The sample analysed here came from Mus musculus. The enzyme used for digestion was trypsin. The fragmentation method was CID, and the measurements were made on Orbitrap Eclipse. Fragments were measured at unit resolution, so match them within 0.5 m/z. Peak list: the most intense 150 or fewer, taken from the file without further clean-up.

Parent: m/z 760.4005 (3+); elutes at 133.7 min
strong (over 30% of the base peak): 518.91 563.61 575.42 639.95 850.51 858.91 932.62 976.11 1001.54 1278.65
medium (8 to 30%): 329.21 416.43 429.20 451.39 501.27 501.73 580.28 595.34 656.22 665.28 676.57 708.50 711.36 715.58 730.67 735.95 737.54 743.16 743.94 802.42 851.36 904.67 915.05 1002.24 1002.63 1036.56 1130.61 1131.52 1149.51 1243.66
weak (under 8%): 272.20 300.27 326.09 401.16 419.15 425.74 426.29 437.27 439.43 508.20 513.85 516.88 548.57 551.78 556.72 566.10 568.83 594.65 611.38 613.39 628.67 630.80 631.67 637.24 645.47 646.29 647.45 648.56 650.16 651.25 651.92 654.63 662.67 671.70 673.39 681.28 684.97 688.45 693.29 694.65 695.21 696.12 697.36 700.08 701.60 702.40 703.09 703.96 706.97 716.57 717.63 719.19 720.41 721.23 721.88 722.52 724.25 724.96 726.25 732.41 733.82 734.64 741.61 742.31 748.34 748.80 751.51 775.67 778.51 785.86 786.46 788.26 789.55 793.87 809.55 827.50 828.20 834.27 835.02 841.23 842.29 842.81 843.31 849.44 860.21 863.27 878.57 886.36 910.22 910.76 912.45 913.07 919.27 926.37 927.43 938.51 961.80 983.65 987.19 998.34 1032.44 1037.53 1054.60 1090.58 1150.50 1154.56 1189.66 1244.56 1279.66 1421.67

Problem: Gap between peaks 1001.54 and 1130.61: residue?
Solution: The match is glutamate (E): gap 129.07, residue mass 129.04.

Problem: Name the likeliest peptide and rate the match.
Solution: [TMTpro]-SDETIWLEPEVLFSGPR (prob. 0.99)

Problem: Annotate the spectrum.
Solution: 272.20: y2, 329.21: y3, 501.27: y9^2, 518.91: b6^2, 575.42: b7^2, 639.95: b8^2, 676.57: y6, 715.58: y12^2, 737.54: b4, 743.94: b10-18^2, 802.42: b11^2, 850.51: b5, 851.36: b5 M+1, 858.91: b12^2, 932.62: b13^2, 976.11: b14^2, 1001.54: y9, 1036.56: b6, 1037.53: b6 M+1, 1130.61: y10, 1131.52: y10 M+1, 1149.51: b7, 1150.50: b7 M+1, 1243.66: y11, 1244.56: y11 M+1, 1278.65: b8, 1279.66: b8 M+1

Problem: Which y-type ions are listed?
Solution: y2, y3, y6, y9, y10, y11 and y12.

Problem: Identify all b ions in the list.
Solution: b4, b5, b6, b7, b8, b11, b12, b13 and b14.

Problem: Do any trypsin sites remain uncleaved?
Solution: There are none.